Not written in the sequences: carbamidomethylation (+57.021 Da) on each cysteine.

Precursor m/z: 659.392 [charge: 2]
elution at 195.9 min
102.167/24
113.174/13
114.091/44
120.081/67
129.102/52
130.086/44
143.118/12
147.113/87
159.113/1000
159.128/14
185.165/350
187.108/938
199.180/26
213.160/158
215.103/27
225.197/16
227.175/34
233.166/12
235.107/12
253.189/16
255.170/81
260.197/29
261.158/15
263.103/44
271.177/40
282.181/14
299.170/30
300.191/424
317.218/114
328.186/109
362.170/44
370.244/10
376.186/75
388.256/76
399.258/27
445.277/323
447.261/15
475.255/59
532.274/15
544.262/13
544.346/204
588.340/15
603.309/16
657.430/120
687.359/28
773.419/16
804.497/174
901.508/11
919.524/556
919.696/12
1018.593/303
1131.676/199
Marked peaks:
147.113: y1 +K
260.197: y2 +L
317.218: y3 +G
388.256: y4 +A
445.277: y5 +G
544.346: y6 +V
657.430: y7 +L
804.497: y8 +F
919.524: y9 +D
1018.593: y10 +V
1131.676: y11 +L
187.108: b2 +SV
300.191: b3 +L
399.258: b4 +V
129.102: y1-18
130.086: y1-17
370.244: y4-18
901.508: y9-18
282.181: b3-18
159.113: a2
185.165: internal-VL-28
213.160: internal-VL
215.103: internal-VD
233.166: internal-FL-28
235.107: internal-DF-28
261.158: internal-FL
263.103: internal-DF
299.170: internal-GAGL
328.186: internal-LVD
362.170: internal-VDF
376.186: internal-DFL
475.255: internal-LVDF
120.081: F immonium
ID: SVLVDFLVGAGLK (almost certain)
Theoretical neutral mass: 1316.7704 Da | Protein: inositol-3-phosphate synthase (ISYNA1, A0A674GQI4) | Location: 310-322 | Measured neutral mass: 1316.769 Da

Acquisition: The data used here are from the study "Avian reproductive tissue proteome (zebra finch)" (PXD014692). The sample derives from Taeniopygia guttata. Experimental condition: run type: fraction series; extract: RIPA buffer protein extract, SDS-PAGE in-gel tryptic digest. Protein digestion was performed with trypsin. Peptides were fragmented with HCD and the spectra were recorded on Q Exactive.